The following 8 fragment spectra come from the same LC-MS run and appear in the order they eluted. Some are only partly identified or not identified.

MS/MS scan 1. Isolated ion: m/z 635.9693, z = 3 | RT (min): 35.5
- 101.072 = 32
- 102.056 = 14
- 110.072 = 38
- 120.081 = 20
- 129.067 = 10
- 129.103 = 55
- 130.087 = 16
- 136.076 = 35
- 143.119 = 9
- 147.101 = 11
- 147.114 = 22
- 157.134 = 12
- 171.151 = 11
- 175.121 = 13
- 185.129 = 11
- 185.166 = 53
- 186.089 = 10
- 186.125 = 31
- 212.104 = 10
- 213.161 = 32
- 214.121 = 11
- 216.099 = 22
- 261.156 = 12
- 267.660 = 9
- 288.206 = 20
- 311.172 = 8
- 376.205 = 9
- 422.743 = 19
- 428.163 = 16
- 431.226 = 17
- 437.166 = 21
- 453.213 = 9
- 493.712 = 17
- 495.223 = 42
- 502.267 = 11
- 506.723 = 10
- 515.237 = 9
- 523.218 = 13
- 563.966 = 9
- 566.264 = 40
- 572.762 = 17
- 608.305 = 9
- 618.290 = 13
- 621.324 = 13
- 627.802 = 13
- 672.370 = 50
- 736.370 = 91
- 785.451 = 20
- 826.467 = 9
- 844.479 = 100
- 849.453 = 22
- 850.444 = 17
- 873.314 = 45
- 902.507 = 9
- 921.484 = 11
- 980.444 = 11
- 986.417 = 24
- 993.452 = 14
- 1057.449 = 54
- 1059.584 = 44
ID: DMHPM(diox)TQLAIGLASM(ox)NK [tentative, 60%] or DM(diox)HPMTQLAIGLASM(ox)NK [doubtful, 25%]
The site of the modification is ambiguous.
Observed mass: 1904.886 Da
Ions assigned for the first candidate:
Imm-Q 101.072
Imm-H 110.072
y1-H2O 129.103
y1-NH3 130.087
y1 147.114
y2 261.156
b7-H2O^2+ 428.163
y4-CH4SO 431.226
b7^2+ 437.166
b8^2+ 493.712
y4 495.223
y5-CH4SO 502.267
y5 566.264
y7-CH4SO 672.370
y7 736.370
y8-CH4SO 785.451
y8 849.453
b7 873.314
b8 986.417
b9 1057.449

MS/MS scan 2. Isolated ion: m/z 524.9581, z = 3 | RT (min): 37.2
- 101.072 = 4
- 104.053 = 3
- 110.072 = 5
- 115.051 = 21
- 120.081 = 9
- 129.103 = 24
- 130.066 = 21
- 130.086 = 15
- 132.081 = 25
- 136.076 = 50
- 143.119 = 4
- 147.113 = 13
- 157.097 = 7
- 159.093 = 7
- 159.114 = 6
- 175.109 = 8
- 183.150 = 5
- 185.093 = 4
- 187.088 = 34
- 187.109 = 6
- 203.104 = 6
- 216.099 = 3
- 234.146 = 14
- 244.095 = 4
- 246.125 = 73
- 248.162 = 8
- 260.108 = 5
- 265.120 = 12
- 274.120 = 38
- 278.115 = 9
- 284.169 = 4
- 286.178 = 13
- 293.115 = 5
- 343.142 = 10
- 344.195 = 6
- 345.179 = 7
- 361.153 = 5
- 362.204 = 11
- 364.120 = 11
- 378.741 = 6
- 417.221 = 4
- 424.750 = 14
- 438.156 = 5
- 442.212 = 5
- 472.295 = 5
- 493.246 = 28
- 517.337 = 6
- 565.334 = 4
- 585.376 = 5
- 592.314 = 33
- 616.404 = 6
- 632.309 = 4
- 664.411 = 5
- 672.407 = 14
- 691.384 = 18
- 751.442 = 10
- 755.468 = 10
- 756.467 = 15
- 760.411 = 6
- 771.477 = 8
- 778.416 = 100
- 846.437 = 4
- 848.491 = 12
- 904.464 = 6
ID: KYPLSM(ox)GYVGVITK selected as M+1 [leaning, 70%]
Observed mass: 1571.852 Da (M+1 peak)
Ions assigned:
Imm-M 104.053
y1-H2O 129.103
y1-NH3 130.086
Imm-Y 136.076
y1 147.113
y2 248.162
y5 517.337
y6 616.404

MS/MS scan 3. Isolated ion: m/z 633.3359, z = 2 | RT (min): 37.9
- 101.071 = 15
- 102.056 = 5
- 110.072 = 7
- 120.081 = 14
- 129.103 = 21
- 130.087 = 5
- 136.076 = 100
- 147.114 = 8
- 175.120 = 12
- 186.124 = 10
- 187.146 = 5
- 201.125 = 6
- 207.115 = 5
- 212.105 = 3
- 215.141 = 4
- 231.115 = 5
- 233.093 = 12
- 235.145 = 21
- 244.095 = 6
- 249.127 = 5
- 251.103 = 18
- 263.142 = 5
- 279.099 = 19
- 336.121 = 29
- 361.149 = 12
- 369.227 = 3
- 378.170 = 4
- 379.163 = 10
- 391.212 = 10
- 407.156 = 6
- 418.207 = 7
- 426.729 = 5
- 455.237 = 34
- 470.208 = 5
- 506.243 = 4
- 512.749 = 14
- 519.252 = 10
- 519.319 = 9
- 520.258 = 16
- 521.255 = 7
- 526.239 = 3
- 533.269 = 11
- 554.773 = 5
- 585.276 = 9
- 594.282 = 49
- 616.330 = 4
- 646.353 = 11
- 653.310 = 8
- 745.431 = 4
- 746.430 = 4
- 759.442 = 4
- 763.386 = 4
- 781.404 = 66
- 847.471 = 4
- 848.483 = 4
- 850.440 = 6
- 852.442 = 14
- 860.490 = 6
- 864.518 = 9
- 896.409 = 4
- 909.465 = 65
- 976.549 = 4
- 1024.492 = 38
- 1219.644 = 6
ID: EFQTILSQNGK selected as M+1 [leaning, 75%]
Observed mass: 1264.657 Da (M+1 peak)
Ions assigned:
Imm-Q 101.071
a1 102.056
Imm-F 120.081
y1-H2O 129.103
y1-NH3 130.087
y1 147.114
y2-H2O 186.124
a2 249.127
y5 533.269
y6 646.353
y7 759.442
y8 860.490

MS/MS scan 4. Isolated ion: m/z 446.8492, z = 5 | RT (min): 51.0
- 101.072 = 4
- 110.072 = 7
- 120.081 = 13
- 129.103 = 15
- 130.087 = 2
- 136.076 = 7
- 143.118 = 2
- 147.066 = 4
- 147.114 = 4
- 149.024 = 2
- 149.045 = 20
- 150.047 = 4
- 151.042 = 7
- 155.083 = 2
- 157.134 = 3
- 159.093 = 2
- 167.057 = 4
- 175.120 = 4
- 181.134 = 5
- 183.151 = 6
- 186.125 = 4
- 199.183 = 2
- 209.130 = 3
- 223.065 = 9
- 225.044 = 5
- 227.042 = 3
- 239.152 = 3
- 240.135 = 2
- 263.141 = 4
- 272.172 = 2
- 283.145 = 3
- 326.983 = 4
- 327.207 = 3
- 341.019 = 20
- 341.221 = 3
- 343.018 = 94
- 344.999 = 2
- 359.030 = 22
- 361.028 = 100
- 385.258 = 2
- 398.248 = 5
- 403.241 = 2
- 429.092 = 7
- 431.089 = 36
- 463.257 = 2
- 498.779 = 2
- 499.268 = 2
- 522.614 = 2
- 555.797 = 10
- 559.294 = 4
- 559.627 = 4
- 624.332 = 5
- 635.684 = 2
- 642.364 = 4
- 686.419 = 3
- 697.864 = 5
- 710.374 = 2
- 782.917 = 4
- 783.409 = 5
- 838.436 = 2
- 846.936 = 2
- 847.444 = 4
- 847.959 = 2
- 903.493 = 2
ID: AQKPLQGIFHNAVFNSFRR [fairly confident, 90%]
Backbone bonds with an ion: 9 of 18; Observed mass: 2229.210 Da
Ions assigned:
Imm-Q 101.072
Imm-H 110.072
Imm-F 120.081
y1 175.120
y7^2+ 463.257
y8^2+ 498.779
y9^2+ 555.797
y10^2+ 624.332
y11^2+ 697.864
y13^2+ 782.917
y14-NH3^2+ 838.436
y14^2+ 846.936
y14^2+ iso1 847.444
y15^2+ 903.493

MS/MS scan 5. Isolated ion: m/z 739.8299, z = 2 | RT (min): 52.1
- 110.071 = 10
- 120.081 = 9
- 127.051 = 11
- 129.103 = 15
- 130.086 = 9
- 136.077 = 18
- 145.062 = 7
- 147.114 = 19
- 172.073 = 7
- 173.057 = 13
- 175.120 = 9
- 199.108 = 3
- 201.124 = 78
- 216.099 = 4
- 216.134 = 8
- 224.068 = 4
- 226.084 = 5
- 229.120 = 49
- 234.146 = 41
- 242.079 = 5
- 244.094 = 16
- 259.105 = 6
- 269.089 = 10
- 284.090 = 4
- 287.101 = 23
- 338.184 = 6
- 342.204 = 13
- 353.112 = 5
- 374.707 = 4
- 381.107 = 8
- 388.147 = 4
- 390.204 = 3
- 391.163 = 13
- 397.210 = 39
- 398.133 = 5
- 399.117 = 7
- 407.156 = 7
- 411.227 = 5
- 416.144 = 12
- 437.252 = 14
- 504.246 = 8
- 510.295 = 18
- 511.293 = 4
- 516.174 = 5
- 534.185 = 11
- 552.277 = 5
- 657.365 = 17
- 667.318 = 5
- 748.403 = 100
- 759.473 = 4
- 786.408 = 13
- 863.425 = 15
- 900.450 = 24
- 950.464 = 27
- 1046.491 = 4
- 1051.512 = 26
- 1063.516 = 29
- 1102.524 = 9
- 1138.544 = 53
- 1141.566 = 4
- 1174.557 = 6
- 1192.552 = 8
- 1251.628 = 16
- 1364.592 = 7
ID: N(deam)GNEYNEFLYSK [fairly confident, 90%] or NGN(deam)EYNEFLYSK [doubtful, 10%]
The site of the modification is ambiguous.
Backbone bonds with an ion: 10 of 11; Observed mass: 1477.645 Da
Ions assigned for the first candidate:
Imm-F 120.081
y1-H2O 129.103
y1-NH3 130.086
Imm-Y 136.077
a2 145.062
y1 147.114
b2 173.057
y2-H2O 216.134
y2 234.146
a3 259.105
b3-H2O 269.089
b3 287.101
a4 388.147
internal-EFL 390.204
internal-NEF 391.163
y3 397.210
b4-H2O 398.133
b4-NH3 399.117
internal-NEY 407.156
b4 416.144
internal-NEFL 504.246
y4 510.295
y5 657.365
y6 786.408
y7 900.450
y8-NH3 1046.491
y8 1063.516
y9-H2O 1174.557
y9 1192.552

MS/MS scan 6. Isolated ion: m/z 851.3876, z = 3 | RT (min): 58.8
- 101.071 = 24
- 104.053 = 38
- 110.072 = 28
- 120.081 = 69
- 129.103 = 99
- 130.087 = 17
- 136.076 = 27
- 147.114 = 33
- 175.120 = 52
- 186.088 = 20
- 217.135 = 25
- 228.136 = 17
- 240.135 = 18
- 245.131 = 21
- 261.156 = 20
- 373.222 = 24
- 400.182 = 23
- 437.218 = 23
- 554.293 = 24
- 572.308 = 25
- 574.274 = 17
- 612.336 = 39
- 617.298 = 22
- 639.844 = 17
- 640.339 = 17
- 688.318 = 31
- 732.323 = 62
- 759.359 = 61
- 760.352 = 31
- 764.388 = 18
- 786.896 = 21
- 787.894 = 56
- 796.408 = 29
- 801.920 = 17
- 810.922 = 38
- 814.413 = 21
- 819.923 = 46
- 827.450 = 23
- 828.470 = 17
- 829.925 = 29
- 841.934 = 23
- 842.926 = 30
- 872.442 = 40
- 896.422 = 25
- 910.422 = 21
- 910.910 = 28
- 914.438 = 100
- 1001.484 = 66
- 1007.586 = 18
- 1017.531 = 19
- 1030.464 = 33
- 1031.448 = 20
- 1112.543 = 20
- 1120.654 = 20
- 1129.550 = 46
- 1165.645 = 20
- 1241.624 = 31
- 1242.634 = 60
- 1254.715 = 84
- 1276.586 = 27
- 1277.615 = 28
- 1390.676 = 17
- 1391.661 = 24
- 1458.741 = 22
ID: KEMEVDPSNMNFQELANHFDR selected as M+1 [fairly confident, 95%]
Backbone bonds with an ion: 13 of 20; Observed mass: 2551.141 Da (M+1 peak)
Ions assigned:
Imm-Q 101.071
Imm-M 104.053
Imm-H 110.072
Imm-F 120.081
y1 175.120
b3-H2O^2+ 186.088
b2-H2O 240.135
y3 437.218
y4 574.274
b5 617.298
y5 688.318
b6 732.323
y6 759.359
y7 872.442
y15^2+ 910.422
y8 1001.484
b9 1030.464
y9 1129.550
y10 1276.586
y11 1390.676

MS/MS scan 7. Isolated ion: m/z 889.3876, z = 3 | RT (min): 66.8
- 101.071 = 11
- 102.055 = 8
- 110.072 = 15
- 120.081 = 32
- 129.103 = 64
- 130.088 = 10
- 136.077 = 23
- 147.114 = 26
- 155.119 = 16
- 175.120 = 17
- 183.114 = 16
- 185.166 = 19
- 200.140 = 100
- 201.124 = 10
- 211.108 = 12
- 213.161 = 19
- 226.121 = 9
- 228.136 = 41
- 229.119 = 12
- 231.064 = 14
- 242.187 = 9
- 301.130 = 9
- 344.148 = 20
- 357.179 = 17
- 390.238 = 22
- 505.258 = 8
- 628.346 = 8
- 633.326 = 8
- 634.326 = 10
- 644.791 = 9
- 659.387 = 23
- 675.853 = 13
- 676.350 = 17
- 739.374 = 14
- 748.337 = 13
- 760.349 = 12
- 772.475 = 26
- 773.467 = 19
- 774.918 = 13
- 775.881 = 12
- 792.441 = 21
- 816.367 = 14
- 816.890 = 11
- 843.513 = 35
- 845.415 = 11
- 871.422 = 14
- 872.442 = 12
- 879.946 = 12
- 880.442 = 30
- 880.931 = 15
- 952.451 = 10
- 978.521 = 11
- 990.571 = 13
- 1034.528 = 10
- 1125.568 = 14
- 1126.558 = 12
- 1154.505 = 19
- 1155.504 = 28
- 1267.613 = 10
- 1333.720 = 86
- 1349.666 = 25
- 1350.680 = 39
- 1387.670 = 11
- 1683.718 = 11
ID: NLESFNDYYHDLSDGFDQDSGVK selected as M+1 [fairly confident, 85%]
Backbone bonds with an ion: 8 of 22; Observed mass: 2665.141 Da (M+1 peak)
Ions assigned:
Imm-Q 101.071
Imm-E 102.055
Imm-H 110.072
Imm-F 120.081
y1-H2O 129.103
y1-NH3 130.088
Imm-Y 136.077
y1 147.114
a2 200.140
b2-NH3 211.108
b2 228.136
b3 357.179
y4 390.238
y6 633.326
y6 iso1 634.326
y14^2+ 760.349
y9 952.451
y11 1154.505
y11 iso1 1155.504

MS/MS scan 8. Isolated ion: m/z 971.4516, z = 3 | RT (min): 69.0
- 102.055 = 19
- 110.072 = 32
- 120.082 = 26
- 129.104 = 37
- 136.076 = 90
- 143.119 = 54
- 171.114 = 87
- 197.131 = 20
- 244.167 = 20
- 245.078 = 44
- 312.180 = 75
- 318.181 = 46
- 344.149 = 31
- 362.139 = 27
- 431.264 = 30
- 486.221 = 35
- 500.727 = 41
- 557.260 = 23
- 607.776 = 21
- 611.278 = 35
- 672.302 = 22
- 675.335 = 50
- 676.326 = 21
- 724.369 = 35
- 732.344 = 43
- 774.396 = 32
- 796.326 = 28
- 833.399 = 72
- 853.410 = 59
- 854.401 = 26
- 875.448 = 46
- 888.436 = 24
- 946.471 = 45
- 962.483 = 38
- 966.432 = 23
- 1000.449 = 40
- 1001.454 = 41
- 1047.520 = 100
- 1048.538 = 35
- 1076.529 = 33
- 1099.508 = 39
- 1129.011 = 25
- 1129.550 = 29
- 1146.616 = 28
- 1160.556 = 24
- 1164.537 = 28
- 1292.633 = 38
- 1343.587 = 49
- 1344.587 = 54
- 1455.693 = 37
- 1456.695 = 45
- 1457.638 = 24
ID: SDLHSALEM(ox)VDEIYDTNSTVEDIGNK selected as M+1 [confident, 99%]
Backbone bonds with an ion: 14 of 25; Observed mass: 2911.333 Da (M+1 peak)
Ions assigned:
Imm-E 102.055
Imm-H 110.072
y1-H2O 129.104
Imm-Y 136.076
y3 318.181
internal-VDE 344.149
internal-M(ox)VD 362.139
y4 431.264
b9^2+ 500.727
b11^2+ 607.776
b6 611.278
b12^2+ 672.302
y6 675.335
b7 724.369
y7 774.396
b8 853.410
y8 875.448
y9 962.483
b17-H2O^2+ 966.432
b9 1000.449
b9 iso1 1001.454
y10 1076.529
b10 1099.508
y11-NH3 1160.556
b12 1343.587
b12 iso1 1344.587

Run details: The sample derives from Saccharomyces cerevisiae. Percoll-gradient purified mitochondria from YPGlyA-grown cells, guanidine lysis, acetone precipitation, tryptic digestion; Evosep One with Orbitrap Exploris 480, DDA positive mode; searches include phosphoadenosine (HKSTY) and phosphorylation variable modifications. Sample details: material: mitochondria; genotype: fmp40 deletion; method: Orbitrap Exploris 480, DDA positive mode. Digestion: trypsin. Peptide fragmentation: HCD.